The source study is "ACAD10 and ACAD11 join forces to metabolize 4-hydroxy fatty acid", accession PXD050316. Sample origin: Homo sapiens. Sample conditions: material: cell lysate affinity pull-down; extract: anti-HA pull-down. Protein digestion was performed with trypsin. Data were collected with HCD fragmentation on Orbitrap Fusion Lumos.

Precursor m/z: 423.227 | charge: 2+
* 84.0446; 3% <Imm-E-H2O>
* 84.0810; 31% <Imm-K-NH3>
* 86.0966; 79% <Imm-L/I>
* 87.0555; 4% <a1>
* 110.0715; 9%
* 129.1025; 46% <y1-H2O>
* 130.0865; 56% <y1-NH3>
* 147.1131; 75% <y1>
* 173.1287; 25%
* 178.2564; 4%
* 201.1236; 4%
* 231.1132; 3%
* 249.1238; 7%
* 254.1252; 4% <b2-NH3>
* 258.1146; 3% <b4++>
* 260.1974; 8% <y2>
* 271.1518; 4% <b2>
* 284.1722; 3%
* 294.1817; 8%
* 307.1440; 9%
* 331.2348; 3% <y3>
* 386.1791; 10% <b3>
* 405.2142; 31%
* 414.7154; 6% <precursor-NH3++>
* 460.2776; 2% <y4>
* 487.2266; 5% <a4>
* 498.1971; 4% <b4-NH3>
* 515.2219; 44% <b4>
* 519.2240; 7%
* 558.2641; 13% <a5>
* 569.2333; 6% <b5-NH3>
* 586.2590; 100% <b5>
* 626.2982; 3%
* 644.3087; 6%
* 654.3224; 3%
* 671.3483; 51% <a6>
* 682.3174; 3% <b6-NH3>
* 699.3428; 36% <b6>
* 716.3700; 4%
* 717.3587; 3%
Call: NRDEAIK
Posterior probability: 0.99
Theoretical neutral mass: 844.4403 Da
Source protein: Myosin-9 (MYH9, P35579)
Position in protein: 1632-1638
Neutral mass: 844.439 Da